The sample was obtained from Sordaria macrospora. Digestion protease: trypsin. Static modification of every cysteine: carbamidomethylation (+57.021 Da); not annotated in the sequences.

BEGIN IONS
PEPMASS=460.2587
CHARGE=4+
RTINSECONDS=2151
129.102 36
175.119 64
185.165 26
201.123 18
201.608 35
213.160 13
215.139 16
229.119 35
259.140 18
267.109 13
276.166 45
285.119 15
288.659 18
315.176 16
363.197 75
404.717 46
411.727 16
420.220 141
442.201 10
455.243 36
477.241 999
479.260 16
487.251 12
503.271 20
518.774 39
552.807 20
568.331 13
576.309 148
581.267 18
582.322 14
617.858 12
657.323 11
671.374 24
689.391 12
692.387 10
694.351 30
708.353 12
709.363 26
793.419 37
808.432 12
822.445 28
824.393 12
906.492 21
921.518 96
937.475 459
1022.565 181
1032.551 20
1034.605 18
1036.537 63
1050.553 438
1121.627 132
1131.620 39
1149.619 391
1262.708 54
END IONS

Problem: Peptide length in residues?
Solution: It has 17 residues.

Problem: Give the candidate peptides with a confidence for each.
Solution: {"IDKSQVHEIVLVGGSTR": 0.99}

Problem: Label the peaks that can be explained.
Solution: 175.119 [y1] | 276.166 [y2] | 363.197 [y3] | 420.220 [y4] | 477.241 [y5] | 576.309 [y6] | 288.659 [y6(2+)] | 689.391 [y7] | 229.119 [b2] | 671.374 [b6] | 808.432 [b7] | 404.717 [b7(2+)] | 937.475 [b8] | 1050.553 [b9] | 1149.619 [b10] | 1262.708 [b11] | 259.140 [y2-NH3] | 201.608 [y4-H2O(2+)] | 1032.551 [b9-H2O] | 1131.620 [b10-H2O] | 201.123 [a2] | 1022.565 [a9] | 1121.627 [a10] | 185.165 [IV-CO internal] | 213.160 [IV internal] | 267.109 [HE internal] | 479.260 [VHEI internal]

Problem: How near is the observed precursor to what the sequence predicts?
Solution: Calc. m/z 460.2587, error 0.0 ppm.